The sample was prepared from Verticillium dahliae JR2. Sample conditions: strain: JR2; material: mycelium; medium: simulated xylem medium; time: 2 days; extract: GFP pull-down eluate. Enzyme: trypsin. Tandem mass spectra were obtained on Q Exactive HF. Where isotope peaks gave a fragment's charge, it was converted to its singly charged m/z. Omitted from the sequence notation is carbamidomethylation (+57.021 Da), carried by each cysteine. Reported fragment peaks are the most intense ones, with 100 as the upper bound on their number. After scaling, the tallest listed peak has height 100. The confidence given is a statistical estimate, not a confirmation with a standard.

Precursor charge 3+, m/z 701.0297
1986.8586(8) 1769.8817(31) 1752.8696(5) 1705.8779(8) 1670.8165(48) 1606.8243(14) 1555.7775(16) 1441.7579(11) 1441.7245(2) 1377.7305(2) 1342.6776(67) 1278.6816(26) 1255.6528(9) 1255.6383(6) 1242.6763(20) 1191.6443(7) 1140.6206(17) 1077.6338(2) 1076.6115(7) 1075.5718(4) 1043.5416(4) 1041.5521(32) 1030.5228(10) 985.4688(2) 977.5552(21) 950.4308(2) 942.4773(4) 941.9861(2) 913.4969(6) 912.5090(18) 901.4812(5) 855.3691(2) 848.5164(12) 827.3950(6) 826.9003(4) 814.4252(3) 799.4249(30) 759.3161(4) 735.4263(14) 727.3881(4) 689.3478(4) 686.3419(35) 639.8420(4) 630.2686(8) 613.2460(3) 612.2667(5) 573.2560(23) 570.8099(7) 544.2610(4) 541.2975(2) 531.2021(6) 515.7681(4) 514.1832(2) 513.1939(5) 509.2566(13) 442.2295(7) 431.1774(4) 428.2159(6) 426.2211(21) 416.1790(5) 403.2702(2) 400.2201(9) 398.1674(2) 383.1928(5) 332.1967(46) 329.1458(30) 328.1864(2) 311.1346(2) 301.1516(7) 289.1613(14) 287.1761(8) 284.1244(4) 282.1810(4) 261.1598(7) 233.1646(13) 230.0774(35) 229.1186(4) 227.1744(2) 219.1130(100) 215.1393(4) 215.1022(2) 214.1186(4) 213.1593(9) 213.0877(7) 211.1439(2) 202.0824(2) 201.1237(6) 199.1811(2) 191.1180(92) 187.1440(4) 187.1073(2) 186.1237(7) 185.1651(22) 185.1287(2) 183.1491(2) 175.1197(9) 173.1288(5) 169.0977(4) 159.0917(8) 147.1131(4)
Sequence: AFLVN[Deamidated]NVSDVELLLM[Oxidation]HNR
Probability correct: 0.65
Not ruled out: AFLVNN[Deamidated]VSDVELLLM[Oxidation]HNR, 0.35
The site of the modification is ambiguous.
Labelled peaks for the first candidate: y1 = 175.1197, y2 = 289.1613, y3 = 426.2211, y4 = 573.2560, y5 = 686.3419, y6 = 799.4249, y6(2+) = 400.2201, y7 = 912.5090, y8 = 1041.5521, y9 = 1140.6206, y9(2+) = 570.8099, y10 = 1255.6528, y11 = 1342.6776, y12 = 1441.7579, y13 = 1555.7775, y14 = 1670.8165, y15 = 1769.8817, y16(2+) = 941.9861, b2 = 219.1130, b3 = 332.1967, y4-CH4SO = 509.2566, y6-CH4SO = 735.4263, y7-CH4SO = 848.5164, y8-CH4SO = 977.5552, y10-CH4SO = 1191.6443, y11-CH4SO = 1278.6816, y14-CH4SO = 1606.8243, y14-H2O(2+) = 826.9003, y14-NH3(2+) = 827.3950, y15-CH4SO = 1705.8779, y15-NH3 = 1752.8696, a2 = 191.1180, int. VS-H2O = 169.0977, int. LV-CO = 185.1651, int. NV-CO = 186.1237, int. VS = 187.1073, int. LL-CO = 199.1811, int. VE-CO = 201.1237, int. N[Deamidated]N-CO = 202.0824, int. LV = 213.1593, int. NV = 214.1186, int. VN[Deamidated] = 215.1022, int. LL = 227.1744, int. VE = 229.1186, int. N[Deamidated]N = 230.0774, int. FL-CO = 233.1646, int. FL = 261.1598, int. NVS = 301.1516, int. LVN[Deamidated] = 328.1864, int. VN[Deamidated]N = 329.1458, int. N[Deamidated]NVS = 416.1790, int. VN[Deamidated]NV = 428.2159, int. SDVE = 431.1774, int. LVN[Deamidated]N = 442.2295